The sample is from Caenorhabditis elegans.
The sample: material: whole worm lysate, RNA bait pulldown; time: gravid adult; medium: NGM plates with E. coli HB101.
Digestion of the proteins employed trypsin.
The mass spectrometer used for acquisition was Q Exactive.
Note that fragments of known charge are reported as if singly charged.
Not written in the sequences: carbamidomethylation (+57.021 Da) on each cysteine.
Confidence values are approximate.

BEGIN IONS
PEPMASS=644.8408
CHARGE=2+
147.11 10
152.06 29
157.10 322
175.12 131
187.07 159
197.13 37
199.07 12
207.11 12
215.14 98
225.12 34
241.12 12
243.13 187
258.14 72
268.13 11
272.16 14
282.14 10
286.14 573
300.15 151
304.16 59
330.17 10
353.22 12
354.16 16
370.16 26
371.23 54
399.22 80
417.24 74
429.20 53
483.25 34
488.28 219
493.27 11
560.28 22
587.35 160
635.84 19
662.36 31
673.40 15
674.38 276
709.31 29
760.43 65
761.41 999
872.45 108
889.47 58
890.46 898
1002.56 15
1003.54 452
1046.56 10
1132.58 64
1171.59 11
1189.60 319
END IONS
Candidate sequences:
- VGELESSVALQ[+0.9840]R, firm, 99%
Formula: C54H93N15O21
Monoisotopic mass: 1287.6670 Da
Precursor error: +0.0 ppm
Bond coverage: 11 of 11
Source protein: AMPK1_CBM domain-containing protein (CELE_F46H5.7, H2L049)
Residues: 401-412
Observed mass: 1287.667 Da
Ion assignments: y1 (175.12), y2 (304.16), y3 (417.24), y4 (488.28), y5 (587.35), y6 (674.38), y7 (761.41), y8 (890.46), y9 (1003.54), y10 (1132.58), y11 (1189.60), b2 (157.10), b3 (286.14), b4 (399.22), y9-H2O^2+ (493.27), y11-H2O (1171.59), a3 (258.14), a4 (371.23), precursor-H2O^2+ (635.84), internal GE (187.07), internal EL-CO (215.14), internal EL-H2O (225.12), internal EL (243.13), internal GEL-H2O (282.14), internal GEL (300.15), internal LES (330.17), internal GELE (429.20)